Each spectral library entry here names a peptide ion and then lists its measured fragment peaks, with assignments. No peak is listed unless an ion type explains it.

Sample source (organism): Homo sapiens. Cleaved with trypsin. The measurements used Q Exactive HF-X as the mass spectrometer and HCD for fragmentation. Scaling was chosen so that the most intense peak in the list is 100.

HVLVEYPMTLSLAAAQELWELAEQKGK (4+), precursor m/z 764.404
1330.688:13.0 "y11"|1252.611:12.7 "b11-H2O"|1201.629:14.5 "y10"|1088.565:22.1 "y9"|1070.529:17.8 "b9"
1052.506:23.6 "b9-H2O"|1043.538:10.0 "y19++"|1034.559:8.6 "y19-H2O++"|969.473:20.0 "b8"|936.507:26.4 "y17++"
918.474:12.5 "b17-H2O++"|902.483:13.9 "y8"|892.972:21.4 "y16++"|836.440:33.3 "y15++"|800.913:22.0 "y14++"
792.419:7.5 "y14-NH3++"|773.443:16.0 "y7"|741.391:100.0 "b6"|713.392:12.8 "a6"|660.358:15.9 "y6"
589.321:15.2 "y5"|578.325:31.4 "b5"|536.272:11.1 "y9-NH3++"|526.762:11.0 "b9-H2O++"|460.285:7.4 "y4"
449.286:10.8 "b4"|419.724:15.5 "b7++"|332.229:7.9 "y3"|330.146:10.2 "internal PMT"|312.137:17.5 "internal PMT-H2O"
272.158:8.2 "internal SLA"|237.133:17.5 "b2"
Posterior probability: 99%

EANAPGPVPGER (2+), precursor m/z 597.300
879.463:4.9 "y9"|808.429:100.0 "y8"|711.378:14.2 "y7"|654.356:9.2 "y6"|458.236:28.2 "y4"
441.205:3.2 "y4-NH3"|440.233:3.0 "y9++"|404.719:27.7 "y8++"|386.164:10.8 "b4"|369.141:2.2 "b4-NH3"
368.157:9.4 "b4-H2O"|358.169:5.0 "a4"|351.202:6.2 "internal PGPV"|340.161:2.8 "internal NAPG"|327.680:4.7 "y6++"
315.129:35.1 "b3"|297.119:46.0 "b3-H2O"|287.133:2.0 "a3"|226.118:9.8 "internal APG"|201.087:8.7 "b2"
197.129:2.1 "internal PV"|186.087:11.3 "internal AN"|183.076:11.8 "b2-H2O"|175.119:14.7 "y1"|173.091:8.0 "a2"
169.133:3.1 "internal PV-CO"|169.097:2.9 "internal AP"|158.092:9.1 "y1-NH3"|155.081:8.8 "internal PG"|127.087:2.2 "internal PG-CO"
112.087:2.7 "R-NH3 immonium"|102.055:13.6 "a1"|87.056:12.3 "N immonium"|84.045:10.4 "E-H2O immonium"
Posterior probability: 99%

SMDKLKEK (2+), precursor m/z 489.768
760.447:7.7 "y6"|645.426:3.7 "y5"|575.279:2.6 "b5"|517.332:3.2 "y4"|480.756:8.0 "precursor-H2O++"
404.250:2.7 "y3"|380.730:2.7 "y6++"|334.105:3.1 "b3"|276.155:24.0 "y2"|258.144:14.2 "y2-H2O"
219.079:8.3 "b2"|191.085:19.6 "a2"|147.113:40.2 "y1"|130.086:13.5 "y1-NH3"|129.102:100.0 "y1-H2O"
102.055:5.6 "E immonium"|101.108:5.2 "K immonium"|88.040:3.0 "D immonium"|86.097:11.5 "L/I immonium"|84.081:33.5 "K-NH3 immonium"
84.045:3.8 "E-H2O immonium"
Posterior probability: 99%

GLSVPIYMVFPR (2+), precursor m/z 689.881
1208.632:3.4 "y10"|1022.549:100.0 "y8"|925.495:6.1 "y7"|812.410:19.6 "y6"|649.351:7.4 "y5"
518.302:3.8 "y4"|511.776:11.5 "y8++"|505.250:3.7 "internal PIYM"|419.237:3.8 "y3"|374.208:6.6 "internal PIY"
339.202:16.4 "b4-H2O"|272.172:6.5 "y2"|258.144:32.4 "b3"|240.134:54.3 "b3-H2O"|211.144:14.4 "internal PI"
201.123:7.1 "internal LS"|197.128:4.5 "internal VP"|183.149:25.4 "internal PI-CO"|183.113:3.2 "internal LS-H2O"|175.119:26.1 "y1"
173.129:7.3 "internal LS-CO"|171.113:29.6 "b2"|169.134:4.1 "internal VP-CO"|143.118:22.9 "a2"|136.075:18.9 "Y immonium"
129.112:4.5 "R immonium"|120.081:45.7 "F immonium"
Posterior probability: 99%